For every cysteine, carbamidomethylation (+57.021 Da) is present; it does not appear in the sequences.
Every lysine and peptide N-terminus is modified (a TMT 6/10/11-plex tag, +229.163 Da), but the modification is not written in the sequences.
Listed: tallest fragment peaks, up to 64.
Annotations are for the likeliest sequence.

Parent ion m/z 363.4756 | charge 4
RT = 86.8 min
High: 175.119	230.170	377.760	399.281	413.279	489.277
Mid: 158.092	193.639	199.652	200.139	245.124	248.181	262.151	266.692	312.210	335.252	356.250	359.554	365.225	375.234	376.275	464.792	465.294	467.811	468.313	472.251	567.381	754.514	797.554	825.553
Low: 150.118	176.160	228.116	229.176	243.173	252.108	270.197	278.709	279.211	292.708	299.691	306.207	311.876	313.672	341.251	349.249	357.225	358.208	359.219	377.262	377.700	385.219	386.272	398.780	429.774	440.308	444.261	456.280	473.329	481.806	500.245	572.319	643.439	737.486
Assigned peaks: y1-NH3 (158.092), y1 (175.119), b1++ (193.639), tag ion (230.170), b2++ (243.173), y2-NH3 (245.124), internal HN (252.108), y2 (262.151), b3++ (292.708), y5++ (313.672), b4++ (349.249), y3-H2O (357.225), y3-NH3 (358.208), p-NH3++++ (359.219), b8+++ (359.554), y3 (375.234), y7++ (377.700), b5++ (377.760), b1 (386.272), b6++ (413.279), b2-NH3 (468.313), y4-NH3 (472.251), b7++ (481.806), y4 (489.277), b3-NH3 (567.381), b5-NH3 (737.486), b5 (754.514), a6 (797.554), b6 (825.553)
Best candidate: RVVLGAHNLSR (near certain)
Modified residues: only the fixed ones | Formula: C60[13C]4H112N21[15N]O16 | Monoisotopic mass: 1449.8731 Da | Precursor error: +0.1 ppm | Intensity explained: 59% | Bonds covered: 10 of 10 | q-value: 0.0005 | Protein match: Neutrophil elastase (ELANE, P08246) | Position in protein: 81-91 | Protein's organism: Homo sapiens | Peptide ends: one end was not made by the enzyme

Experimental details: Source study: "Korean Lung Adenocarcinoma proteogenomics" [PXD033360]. organism=Homo sapiens. The sample: material: lung tissue; clinical group: never-smoker lung adenocarcinoma without EGFR or ALK alteration; extract: tryptic peptides, high-pH reversed-phase fraction, global proteome; fraction: 9. Protein digestion was performed with trypsin. The spectra come from Q Exactive, and fragmentation was by HCD.